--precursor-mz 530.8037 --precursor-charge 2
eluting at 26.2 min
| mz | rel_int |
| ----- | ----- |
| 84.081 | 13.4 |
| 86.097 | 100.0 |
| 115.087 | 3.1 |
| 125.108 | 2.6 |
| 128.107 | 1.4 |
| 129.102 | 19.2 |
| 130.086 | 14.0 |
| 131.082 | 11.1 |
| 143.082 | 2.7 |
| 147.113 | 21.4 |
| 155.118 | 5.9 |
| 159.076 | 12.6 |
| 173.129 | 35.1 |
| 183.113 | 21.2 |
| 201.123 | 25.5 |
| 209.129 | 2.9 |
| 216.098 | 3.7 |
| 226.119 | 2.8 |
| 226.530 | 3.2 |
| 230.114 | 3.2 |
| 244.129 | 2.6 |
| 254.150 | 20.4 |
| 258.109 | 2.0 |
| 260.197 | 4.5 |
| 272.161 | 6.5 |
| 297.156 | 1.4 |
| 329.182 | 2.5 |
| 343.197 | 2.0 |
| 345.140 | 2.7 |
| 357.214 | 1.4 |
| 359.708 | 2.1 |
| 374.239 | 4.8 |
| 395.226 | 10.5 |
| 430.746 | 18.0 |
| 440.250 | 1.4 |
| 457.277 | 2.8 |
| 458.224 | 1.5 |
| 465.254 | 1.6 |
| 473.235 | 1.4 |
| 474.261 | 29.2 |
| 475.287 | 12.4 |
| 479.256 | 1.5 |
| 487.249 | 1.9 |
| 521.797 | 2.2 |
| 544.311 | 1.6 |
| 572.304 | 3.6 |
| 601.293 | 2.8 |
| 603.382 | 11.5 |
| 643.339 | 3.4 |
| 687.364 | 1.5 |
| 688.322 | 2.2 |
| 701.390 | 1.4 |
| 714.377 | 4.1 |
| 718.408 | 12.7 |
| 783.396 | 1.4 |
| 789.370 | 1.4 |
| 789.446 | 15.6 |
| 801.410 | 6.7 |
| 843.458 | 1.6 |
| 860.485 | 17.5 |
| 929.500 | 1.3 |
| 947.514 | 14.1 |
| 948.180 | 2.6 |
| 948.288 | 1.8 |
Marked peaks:
147.113,y1
260.197,y2
374.239,y3
475.287,y4
603.382,y5
718.408,y6
359.708,y6²⁺
789.446,y7
395.226,y7²⁺
860.485,y8
430.746,y8²⁺
947.514,y9
474.261,y9²⁺
201.123,b2
272.161,b3
343.197,b4
458.224,b5
687.364,b7
801.410,b8
129.102,y1-H2O
130.086,y1-NH3
357.214,y3-NH3
457.277,y4-H2O
843.458,y8-NH3
929.500,y9-H2O
465.254,y9-H2O²⁺
183.113,b2-H2O
254.150,b3-H2O
783.396,b8-H2O
173.129,a2
521.797,precursor-H2O²⁺
115.087,int AA-CO
131.082,int SA-CO
143.082,int AA
159.076,int SA
216.098,int TN
230.114,int SAA
244.129,int DK
258.109,int AAD
329.182,int TNI
345.140,int SAAD
84.081,imm. K-NH3
86.097,imm. L/I
Putative IDs:
1. LSAADKTNIK 99%
Formula: C45H81N13O16
Calculated monoisotopic mass: 1059.5924 Da
Precursor mass error: +0.4 ppm
Matched intensity: 91%
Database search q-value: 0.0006
Specificity: one end was not made by the enzyme

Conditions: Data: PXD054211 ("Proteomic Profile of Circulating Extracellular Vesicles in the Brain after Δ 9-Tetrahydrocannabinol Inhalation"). The biological material was derived from Rattus norvegicus. Experimental condition: strain: Wistar; material: cerebrospinal fluid extracellular vesicles; extract: size-exclusion EV isolation, RIPA lysis, tryptic digest. Digested with trypsin. Acquisition instrument: Q Exactive HF-X.